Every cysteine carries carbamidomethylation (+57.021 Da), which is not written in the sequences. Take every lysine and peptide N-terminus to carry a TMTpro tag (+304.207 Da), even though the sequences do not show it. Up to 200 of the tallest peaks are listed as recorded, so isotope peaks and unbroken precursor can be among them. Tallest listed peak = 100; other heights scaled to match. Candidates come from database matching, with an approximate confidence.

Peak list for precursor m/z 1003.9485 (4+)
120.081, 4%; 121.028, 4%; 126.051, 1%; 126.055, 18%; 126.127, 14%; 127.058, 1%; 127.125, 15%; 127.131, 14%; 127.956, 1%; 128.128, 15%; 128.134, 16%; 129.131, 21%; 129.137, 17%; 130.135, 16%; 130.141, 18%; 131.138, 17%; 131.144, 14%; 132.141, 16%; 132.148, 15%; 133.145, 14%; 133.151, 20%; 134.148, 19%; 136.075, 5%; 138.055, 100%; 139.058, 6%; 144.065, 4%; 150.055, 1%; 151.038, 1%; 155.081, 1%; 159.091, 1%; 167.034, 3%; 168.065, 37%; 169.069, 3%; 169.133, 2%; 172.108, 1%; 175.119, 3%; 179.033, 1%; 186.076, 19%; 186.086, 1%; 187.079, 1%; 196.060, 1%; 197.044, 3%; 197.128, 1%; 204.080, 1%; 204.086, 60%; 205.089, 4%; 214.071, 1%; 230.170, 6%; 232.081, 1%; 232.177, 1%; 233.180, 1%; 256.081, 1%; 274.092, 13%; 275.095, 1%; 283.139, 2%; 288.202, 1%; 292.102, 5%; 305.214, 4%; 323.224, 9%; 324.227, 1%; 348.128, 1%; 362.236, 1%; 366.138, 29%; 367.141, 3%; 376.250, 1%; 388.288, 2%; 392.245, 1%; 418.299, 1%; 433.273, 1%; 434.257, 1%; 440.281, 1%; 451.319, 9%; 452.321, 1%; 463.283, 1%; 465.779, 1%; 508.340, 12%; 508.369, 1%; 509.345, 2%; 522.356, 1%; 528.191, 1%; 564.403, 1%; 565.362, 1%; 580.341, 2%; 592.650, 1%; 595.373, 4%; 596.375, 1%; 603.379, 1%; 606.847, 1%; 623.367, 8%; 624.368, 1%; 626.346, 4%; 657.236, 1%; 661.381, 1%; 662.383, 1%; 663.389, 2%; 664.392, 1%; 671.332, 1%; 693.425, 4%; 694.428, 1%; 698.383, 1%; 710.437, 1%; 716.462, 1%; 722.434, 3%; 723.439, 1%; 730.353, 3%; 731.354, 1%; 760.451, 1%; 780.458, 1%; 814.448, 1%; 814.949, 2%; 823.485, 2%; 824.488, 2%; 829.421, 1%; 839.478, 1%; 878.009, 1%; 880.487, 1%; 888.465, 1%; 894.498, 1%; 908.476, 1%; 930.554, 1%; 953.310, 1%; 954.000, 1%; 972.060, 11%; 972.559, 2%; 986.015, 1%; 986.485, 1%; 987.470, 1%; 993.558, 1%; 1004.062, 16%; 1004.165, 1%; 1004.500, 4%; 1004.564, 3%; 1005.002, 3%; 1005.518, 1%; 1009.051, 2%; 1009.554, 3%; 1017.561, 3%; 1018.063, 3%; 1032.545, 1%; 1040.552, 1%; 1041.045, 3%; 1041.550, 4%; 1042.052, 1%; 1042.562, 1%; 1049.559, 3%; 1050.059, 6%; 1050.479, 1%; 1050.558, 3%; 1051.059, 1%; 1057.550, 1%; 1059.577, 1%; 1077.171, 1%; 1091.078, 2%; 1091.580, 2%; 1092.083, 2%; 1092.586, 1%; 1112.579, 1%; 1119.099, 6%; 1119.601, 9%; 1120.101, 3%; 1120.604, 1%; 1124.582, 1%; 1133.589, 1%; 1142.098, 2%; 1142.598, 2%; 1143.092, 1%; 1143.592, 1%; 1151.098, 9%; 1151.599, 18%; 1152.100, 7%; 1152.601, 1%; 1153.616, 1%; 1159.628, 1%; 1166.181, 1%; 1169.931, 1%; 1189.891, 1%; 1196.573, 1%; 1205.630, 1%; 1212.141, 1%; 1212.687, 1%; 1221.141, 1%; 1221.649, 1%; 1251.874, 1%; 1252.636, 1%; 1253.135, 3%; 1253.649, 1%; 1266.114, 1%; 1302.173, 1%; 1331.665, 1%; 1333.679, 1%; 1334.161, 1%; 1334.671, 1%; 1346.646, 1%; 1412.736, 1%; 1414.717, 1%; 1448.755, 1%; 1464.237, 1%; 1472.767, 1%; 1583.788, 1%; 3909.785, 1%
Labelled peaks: 451.319 y1, 508.340 y2, 623.367 y3, 722.434 y4, 823.485 y5, 1057.550 y7, 433.273 b2, 580.341 b3, 693.425 b4, 780.458 b5, 894.498 b6, 993.558 y7-CH4SO, 138.055 oxonium HexNAc fragment, 144.065 oxonium HexNAc fragment, 168.065 oxonium HexNAc-2H2O, 186.076 oxonium HexNAc-H2O, 204.086 oxonium HexNAc, 274.092 oxonium NeuAc-H2O, 292.102 oxonium NeuAc, 366.138 oxonium HexHexNAc, 657.236 oxonium HexHexNAcNeuAc, 1049.559 Y0 2+, 1151.098 Y1 2+, 1252.636 Y2 2+, 120.081 Imm-F, 305.214 whole tag, 126.127 reporter ion, 127.125 reporter ion, 127.131 reporter ion, 128.128 reporter ion, 128.134 reporter ion, 129.131 reporter ion, 129.137 reporter ion, 130.135 reporter ion, 130.141 reporter ion, 131.138 reporter ion, 131.144 reporter ion, 132.141 reporter ion, 132.148 reporter ion, 133.145 reporter ion, 133.151 reporter ion, 134.148 reporter ion, 139.058 oxonium HexNAc fragment 13C, 169.069 oxonium HexNAc-2H2O 13C, 187.079 oxonium HexNAc-H2O 13C, 205.089 oxonium HexNAc 13C, 275.095 oxonium NeuAc-H2O 13C, 367.141 oxonium HexHexNAc 13C, 452.321 y1 13C, 509.345 y2 13C, 624.368 y3 13C, 694.428 b4 13C, 723.439 y4 13C, 824.488 y5 13C, 1050.059 Y0 2+ 13C, 1050.558 Y0 2+ 13C2, 1051.059 Y0 2+ 13C3, 1151.599 Y1 2+ 13C, 1152.100 Y1 2+ 13C2, 1152.601 Y1 2+ 13C3, 1253.135 Y2 2+ 13C
Peptide: GAFISN[Glycan:HexNAc4Hex5NeuAc1]FSM[Oxidation]TVDGK as its M+1 isotope
Conf.: 0.90
Elemental formula: C154[13C]14H269N23[15N]4O81S
Monoisotopic mass: 4010.7832 Da
Share of listed intensity explained: 73%
Cleavages seen: 11 of 13
Source protein: Inter-alpha-trypsin inhibitor heavy chain H2 (ITIH2, P19823)
Neutral mass: 4011.765 Da (M+1 peak)

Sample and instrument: Source species: Homo sapiens. Enzyme: trypsin. The spectra come from Orbitrap Exploris 480, and fragmentation was by HCD.